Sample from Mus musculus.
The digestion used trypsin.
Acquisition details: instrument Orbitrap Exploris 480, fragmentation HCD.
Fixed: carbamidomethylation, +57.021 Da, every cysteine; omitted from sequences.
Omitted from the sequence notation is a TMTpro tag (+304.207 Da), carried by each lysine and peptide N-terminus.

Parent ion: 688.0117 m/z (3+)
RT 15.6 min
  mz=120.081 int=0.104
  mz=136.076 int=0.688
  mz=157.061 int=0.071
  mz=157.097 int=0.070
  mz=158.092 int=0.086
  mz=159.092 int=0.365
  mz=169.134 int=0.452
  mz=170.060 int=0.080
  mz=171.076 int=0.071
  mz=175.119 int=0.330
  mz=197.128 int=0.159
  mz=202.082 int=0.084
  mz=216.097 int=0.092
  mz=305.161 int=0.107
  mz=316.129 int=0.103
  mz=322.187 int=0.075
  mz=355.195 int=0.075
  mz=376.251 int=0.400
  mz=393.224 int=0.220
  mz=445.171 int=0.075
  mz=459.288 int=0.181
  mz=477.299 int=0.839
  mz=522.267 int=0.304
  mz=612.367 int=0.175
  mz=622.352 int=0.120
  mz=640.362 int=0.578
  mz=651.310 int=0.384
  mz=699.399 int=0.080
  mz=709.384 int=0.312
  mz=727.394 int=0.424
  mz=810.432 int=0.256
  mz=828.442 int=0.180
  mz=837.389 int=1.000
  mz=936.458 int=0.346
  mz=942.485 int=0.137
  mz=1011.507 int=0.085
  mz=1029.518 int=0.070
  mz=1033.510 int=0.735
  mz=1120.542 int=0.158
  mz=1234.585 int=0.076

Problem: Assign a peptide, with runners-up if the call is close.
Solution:
* ATYSTNSPVWEEAFR (confidence 99%)

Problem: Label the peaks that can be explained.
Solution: 120.081: Imm-F | 136.076: Imm-Y | 158.092: y1-17 | 159.092: Imm-W | 169.134: int. PV-28 | 175.119: y1 | 197.128: int. PV | 202.082: int. NS | 216.097: int. TN | 305.161: y2-17 | 316.129: int. WE | 322.187: y2 | 376.251: b1 | 393.224: y3 | 445.171: int. WEE | 459.288: b2-18 | 477.299: b2 | 522.267: y4 | 612.367: a3 | 622.352: b3-18 | 640.362: b3 | 651.310: y5 | 699.399: a4 | 709.384: b4-18 | 727.394: b4 | 810.432: b5-18 | 828.442: b5 | 837.389: y6 | 936.458: y7 | 942.485: b6 | 1011.507: b7-18 | 1029.518: b7 | 1033.510: y8 | 1120.542: y9 | 1234.585: y10

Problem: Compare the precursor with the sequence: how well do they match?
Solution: theoretical_mz=688.0115; error=+0.2 ppm.

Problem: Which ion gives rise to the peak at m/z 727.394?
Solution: m/z 727.394, ion b4, the first 4 residues (ATYS), charge 1+.

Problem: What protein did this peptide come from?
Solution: Extended synaptotagmin-1 (Esyt1, Q3U7R1), residues 506 to 520.